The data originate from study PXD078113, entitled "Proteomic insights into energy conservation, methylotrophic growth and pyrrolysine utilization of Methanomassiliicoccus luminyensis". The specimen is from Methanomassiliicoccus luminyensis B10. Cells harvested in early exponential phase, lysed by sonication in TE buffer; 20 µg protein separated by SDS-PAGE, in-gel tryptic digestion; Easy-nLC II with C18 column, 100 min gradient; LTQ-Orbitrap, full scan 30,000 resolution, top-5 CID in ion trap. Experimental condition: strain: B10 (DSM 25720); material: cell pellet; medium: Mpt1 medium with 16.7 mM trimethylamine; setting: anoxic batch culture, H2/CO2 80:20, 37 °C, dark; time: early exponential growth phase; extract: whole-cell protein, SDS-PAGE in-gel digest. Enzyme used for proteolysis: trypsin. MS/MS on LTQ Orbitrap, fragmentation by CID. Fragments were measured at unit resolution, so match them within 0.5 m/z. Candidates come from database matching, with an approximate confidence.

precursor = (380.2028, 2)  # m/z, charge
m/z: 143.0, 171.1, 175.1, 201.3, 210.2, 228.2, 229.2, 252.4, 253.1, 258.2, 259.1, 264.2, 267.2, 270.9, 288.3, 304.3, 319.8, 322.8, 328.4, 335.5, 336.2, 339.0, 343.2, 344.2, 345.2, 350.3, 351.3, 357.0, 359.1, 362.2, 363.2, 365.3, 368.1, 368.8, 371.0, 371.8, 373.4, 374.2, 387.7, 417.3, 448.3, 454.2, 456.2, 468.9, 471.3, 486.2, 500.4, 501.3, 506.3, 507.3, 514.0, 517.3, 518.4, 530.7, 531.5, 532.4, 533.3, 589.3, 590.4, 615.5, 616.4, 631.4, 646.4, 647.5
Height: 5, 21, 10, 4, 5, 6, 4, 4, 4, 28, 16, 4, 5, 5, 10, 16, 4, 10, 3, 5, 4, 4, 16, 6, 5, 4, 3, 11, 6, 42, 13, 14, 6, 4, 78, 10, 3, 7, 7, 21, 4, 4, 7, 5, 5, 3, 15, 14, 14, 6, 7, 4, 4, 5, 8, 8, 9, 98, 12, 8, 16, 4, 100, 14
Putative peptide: LGGDIER
Confidence: confident
Next best: nothing close
Cleavages seen: 6 of 6
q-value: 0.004
Neutral mass: 758.391 Da
Residues whose order the peaks leave open: none
Peak identities: 171.1 [b2] | 175.1 [y1] | 210.2 [b3-18] | 228.2 [b3] | 304.3 [y2] | 343.2 [b4] | 371.0 [precursor-18^2] | 417.3 [y3] | 456.2 [b5] | 532.4 [y4] | 589.3 [y5] | 590.4 [y5 M+1] | 646.4 [y6] | 647.5 [y6 M+1]